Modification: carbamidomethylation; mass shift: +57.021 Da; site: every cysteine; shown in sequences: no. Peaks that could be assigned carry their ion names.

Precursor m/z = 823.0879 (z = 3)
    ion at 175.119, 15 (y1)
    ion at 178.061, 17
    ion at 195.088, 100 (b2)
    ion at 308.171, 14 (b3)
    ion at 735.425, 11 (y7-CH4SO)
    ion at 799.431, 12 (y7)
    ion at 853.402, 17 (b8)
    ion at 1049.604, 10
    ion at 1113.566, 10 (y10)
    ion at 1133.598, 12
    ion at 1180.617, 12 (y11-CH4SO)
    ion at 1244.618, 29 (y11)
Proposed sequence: GHLTDDTLVATVMSNLGLHVAM(ox)R
Confidence in the match: 0.90
Alternatives: none close
Modifications: oxidation on M22
Molecular formula: C104H175N31O34S2
Error: +2.4 ppm
Backbone bonds with an ion: 7 of 22
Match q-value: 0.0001
Protein: Phosphoglucosamine mutase (glmM, A0ACD4B8E3)
Neutral mass: 2466.242 Da

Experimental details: The specimen is from Microbacterium sp. The sample: strain: HG3. Enzyme: trypsin. Measured on Q Exactive HF.